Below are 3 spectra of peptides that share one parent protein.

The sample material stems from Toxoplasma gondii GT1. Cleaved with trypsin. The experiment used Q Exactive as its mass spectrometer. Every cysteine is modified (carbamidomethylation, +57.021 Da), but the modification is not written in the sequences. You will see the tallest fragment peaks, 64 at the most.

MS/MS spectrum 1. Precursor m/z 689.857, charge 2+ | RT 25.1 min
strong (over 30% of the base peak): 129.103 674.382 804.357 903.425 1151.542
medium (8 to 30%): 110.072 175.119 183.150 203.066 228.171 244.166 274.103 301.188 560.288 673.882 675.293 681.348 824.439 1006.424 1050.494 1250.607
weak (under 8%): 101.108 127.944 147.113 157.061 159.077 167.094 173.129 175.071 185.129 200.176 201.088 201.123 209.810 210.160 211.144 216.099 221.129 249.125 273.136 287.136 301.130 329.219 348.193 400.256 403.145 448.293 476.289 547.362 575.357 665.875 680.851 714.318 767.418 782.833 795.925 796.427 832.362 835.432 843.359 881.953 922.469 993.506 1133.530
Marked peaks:
| m/z | ion |
|---|---|
| 147.113 | y1 |
| 244.166 | y2 |
| 301.188 | y3 |
| 400.256 | y4 |
| 560.288 | y5 |
| 804.357 | y7 |
| 903.425 | y8 |
| 1050.494 | y9 |
| 1151.542 | y10 |
| 1250.607 | y11 |
| 228.171 | b2 |
| 329.219 | b3 |
| 476.289 | b4 |
| 575.357 | b5 |
| 129.103 | y1-H2O |
| 1133.530 | y10-H2O |
| 210.160 | b2-H2O |
| 211.144 | b2-NH3 |
| 101.108 | a1 |
| 200.176 | a2 |
| 448.293 | a4 |
| 547.362 | a5 |
| 680.851 | parent-H2O++ |
| 681.348 | parent-NH3++ |
| 173.129 | internal VT-CO |
| 201.123 | internal VT |
| 221.129 | internal TF-CO |
| 249.125 | internal TF |
| 348.193 | internal VTF |
Peptide: KVTFVEDCVGPK, 99%

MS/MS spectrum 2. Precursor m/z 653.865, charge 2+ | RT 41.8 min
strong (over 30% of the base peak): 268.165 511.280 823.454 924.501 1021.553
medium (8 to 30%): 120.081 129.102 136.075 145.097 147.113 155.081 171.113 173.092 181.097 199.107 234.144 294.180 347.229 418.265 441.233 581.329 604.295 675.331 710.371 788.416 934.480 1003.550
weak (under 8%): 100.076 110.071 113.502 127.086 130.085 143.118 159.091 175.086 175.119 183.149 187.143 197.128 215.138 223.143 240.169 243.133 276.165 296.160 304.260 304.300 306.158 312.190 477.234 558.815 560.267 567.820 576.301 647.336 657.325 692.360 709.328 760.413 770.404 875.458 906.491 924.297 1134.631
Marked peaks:
| m/z | ion |
|---|---|
| 147.113 | y1 |
| 234.144 | y2 |
| 347.229 | y3 |
| 418.265 | y4 |
| 581.329 | y5 |
| 710.371 | y6 |
| 823.454 | y7 |
| 924.501 | y8 |
| 1021.553 | y9 |
| 511.280 | y9++ |
| 1134.631 | y10 |
| 567.820 | y10++ |
| 173.092 | b2 |
| 129.102 | y1-H2O |
| 130.085 | y1-NH3 |
| 692.360 | y6-H2O |
| 906.491 | y8-H2O |
| 1003.550 | y9-H2O |
| 558.815 | y10-H2O++ |
| 155.081 | b2-H2O |
| 268.165 | b3-H2O |
| 145.097 | a2 |
| 171.113 | internal PT-CO |
| 181.097 | internal PT-H2O |
| 187.143 | internal TL-CO |
| 197.128 | internal TL-H2O |
| 199.107 | internal PT |
| 215.138 | internal TL |
| 243.133 | internal LE |
| 294.180 | internal TLP-H2O |
| 312.190 | internal TLP |
| 441.233 | internal PTLE |
| 477.234 | internal LEYA |
| 604.295 | internal PTLEY |
| 675.331 | internal PTLEYA |
| 136.075 | imm Y |
Peptide: ATLPTLEYALSK, 99%

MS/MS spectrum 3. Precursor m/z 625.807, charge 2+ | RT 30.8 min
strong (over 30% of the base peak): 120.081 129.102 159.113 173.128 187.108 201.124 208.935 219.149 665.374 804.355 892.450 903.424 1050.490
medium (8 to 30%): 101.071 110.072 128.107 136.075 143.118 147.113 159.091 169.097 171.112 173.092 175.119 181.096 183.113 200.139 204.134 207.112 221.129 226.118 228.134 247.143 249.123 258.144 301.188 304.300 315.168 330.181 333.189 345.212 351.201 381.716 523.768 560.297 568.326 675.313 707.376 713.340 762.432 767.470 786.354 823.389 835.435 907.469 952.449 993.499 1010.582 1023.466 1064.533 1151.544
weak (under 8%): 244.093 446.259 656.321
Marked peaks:
| m/z | ion |
|---|---|
| 147.113 | y1 |
| 301.188 | y3 |
| 675.313 | y6 |
| 804.355 | y7 |
| 903.424 | y8 |
| 1050.490 | y9 |
| 1151.544 | y10 |
| 201.124 | b2 |
| 129.102 | y1-H2O |
| 183.113 | b2-H2O |
| 330.181 | b3-H2O |
| 173.128 | a2 |
| 120.081 | imm F |
Peptide: VTFVEDCVGPK, 99%

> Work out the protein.
Phosphoglycerate kinase (TGGT1_318230, S7VZ21).

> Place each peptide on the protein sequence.
ATLPTLEYALSK (43-54), KVTFVEDCVGPK (92-103), VTFVEDCVGPK (93-103).

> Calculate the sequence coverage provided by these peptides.
The sequence coverage is 24 of 417 residues, equal to 6%.